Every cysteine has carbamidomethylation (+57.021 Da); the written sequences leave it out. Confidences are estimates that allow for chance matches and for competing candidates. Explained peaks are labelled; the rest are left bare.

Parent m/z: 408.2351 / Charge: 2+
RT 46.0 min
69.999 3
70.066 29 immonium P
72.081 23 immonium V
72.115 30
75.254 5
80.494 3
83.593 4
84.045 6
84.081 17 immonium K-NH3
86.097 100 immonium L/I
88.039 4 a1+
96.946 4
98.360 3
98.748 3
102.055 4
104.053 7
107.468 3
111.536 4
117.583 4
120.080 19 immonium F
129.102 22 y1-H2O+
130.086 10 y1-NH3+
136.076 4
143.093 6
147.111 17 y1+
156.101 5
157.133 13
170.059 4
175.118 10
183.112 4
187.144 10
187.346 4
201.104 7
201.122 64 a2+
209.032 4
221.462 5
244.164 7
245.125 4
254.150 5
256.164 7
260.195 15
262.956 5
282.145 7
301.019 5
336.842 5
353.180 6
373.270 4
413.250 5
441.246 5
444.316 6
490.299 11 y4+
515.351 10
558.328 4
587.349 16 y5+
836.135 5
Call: DIPPFVK, likely
Precursor neutral mass: 814.456 Da

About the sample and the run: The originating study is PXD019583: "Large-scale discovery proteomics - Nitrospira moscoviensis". Sample origin: Nitrospira moscoviensis. Conditions of this sample: run type: fraction series; strain: M-1; genome: NZ_CP011801.1; material: cells; medium: NOB mineral salts medium with nitrite; setting: membrane bioreactor, steady state; extract: soluble protein fraction, high pH reversed-phase fractionated; fraction: high pH fraction 8. Enzyme used for proteolysis: trypsin. Spectra from Q Exactive.